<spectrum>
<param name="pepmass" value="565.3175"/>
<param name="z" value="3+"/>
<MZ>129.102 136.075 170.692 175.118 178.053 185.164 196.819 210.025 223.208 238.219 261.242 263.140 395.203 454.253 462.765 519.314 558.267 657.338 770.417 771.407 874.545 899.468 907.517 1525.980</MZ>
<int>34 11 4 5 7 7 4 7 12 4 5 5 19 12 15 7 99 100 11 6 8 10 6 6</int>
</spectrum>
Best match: KSRVPLNELVYYGR (0.90)
Mods: none
Theoretical neutral mass: 1692.9311 Da
Error: -0.3 ppm
Matched intensity: 73%
Protein: Nitroreductase-like protein (NVIE_006360, A0A060HMN9)
Species: Nitrososphaera viennensis
Observed mass: 1692.931 Da
Stretches of unproven order: K1-N7, Y12-G13
Fragment annotation:
m/z 175.118: y1+ +R
m/z 395.203: y3+ +YG
m/z 558.267: y4+ +Y
m/z 657.338: y5+ +V
m/z 770.417: y6+ +L
m/z 899.468: y7+ +E
m/z 462.765: b8++
m/z 519.314: b9++ +L
m/z 454.253: b8-NH3++
m/z 263.140: int. VY
m/z 136.075: immonium Y

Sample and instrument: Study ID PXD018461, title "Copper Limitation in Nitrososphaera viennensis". Organism: Nitrososphaera viennensis EN76. Conditions of this sample: strain: EN76; material: cells; treatment: copper limitation (TETA chelator); time: 13 days; extract: TRIzol protein extract. Proteins were proteolysed with trypsin. Spectra were acquired on Q Exactive Plus. Charge deconvolution was applied to those fragments whose charge was readable.